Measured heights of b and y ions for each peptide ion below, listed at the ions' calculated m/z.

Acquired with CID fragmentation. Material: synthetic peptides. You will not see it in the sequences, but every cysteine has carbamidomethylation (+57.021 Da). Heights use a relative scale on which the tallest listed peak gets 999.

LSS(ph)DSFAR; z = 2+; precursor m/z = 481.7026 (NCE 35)
175.119 = 160 y1, 201.123 = 589 b2, 246.156 = 220 y2, 368.122 = 150 b3, 381.645 = 110 y6++,
393.224 = 320 y3, 425.161 = 260 y7++, 570.181 = 70 b5, 595.283 = 440 y5, 717.249 = 10 b6,
762.282 = 999 y6, 788.286 = 30 b7, 849.314 = 509 y7

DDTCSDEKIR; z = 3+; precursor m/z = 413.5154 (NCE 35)
175.119 = 20 y1, 231.061 = 130 b2, 273.174 = 210 y4++, 288.203 = 20 y2, 330.687 = 180 y5++,
332.109 = 20 b3, 374.203 = 140 y6++, 454.219 = 260 y7++, 504.743 = 999 y8++, 545.341 = 10 y4,
562.256 = 30 y9++

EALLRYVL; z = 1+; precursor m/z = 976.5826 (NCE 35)
314.171 = 30 b3, 427.255 = 40 b4, 550.335 = 80 y4, 583.356 = 460 b5, 663.419 = 50 y5,
746.420 = 220 b6, 776.503 = 40 y6, 845.488 = 559 b7, 847.540 = 999 y7